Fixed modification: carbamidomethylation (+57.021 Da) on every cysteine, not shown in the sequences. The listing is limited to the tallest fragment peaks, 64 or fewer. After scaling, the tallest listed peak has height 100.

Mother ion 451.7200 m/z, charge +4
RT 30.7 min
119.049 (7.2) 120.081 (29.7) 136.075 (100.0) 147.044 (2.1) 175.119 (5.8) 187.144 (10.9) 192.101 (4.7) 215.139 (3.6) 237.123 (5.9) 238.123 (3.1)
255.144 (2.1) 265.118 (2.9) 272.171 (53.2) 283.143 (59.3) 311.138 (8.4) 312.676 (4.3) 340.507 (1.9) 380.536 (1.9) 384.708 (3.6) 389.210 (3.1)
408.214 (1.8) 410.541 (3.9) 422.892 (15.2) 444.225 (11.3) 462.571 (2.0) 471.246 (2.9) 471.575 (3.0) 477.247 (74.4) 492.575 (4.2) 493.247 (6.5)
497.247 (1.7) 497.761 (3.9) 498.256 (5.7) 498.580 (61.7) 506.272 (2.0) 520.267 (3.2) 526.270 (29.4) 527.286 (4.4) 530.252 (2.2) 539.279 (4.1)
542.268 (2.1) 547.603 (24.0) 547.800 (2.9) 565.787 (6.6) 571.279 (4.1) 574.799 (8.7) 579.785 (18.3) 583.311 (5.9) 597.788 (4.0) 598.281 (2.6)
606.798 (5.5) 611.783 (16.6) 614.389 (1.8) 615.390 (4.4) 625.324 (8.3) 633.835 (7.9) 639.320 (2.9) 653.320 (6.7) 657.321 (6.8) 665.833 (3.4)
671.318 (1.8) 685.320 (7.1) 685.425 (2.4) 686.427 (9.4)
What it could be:
1) YFYTAM(ox)SRPGRGEPR [0.99]
Modifications: oxidation on M6
Elemental formula: C79H118N24O23S
Theoretical neutral mass: 1802.8522 Da
Error: -0.7 ppm
Intensity explained: 56%
Stretches of unproven order: A5-M6, S7-R8, P9-E13
Assignments: 120.081 [F immonium] | 136.075 [Y immonium] | 175.119 [y1] | 237.123 [internal YT-CO] | 255.144 [y2-NH3] | 265.118 [internal YT] | 272.171 [y2] | 283.143 [a2] | 311.138 [b2] | 384.708 [y7++] | 410.541 [y11+++] | 444.225 [y12+++] | 497.247 [internal PGRGE] | 497.761 [y9-NH3++] | 498.580 [y13+++] | 506.272 [y9++] | 547.603 [y14+++] | 571.279 [y10-NH3++] | 606.798 [y11-NH3++] | 633.835 [y12-CH4SO++] | 657.321 [y12-NH3++] | 665.833 [y12++]

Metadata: The sample was taken from Homo sapiens. Fragmentation method: HCD.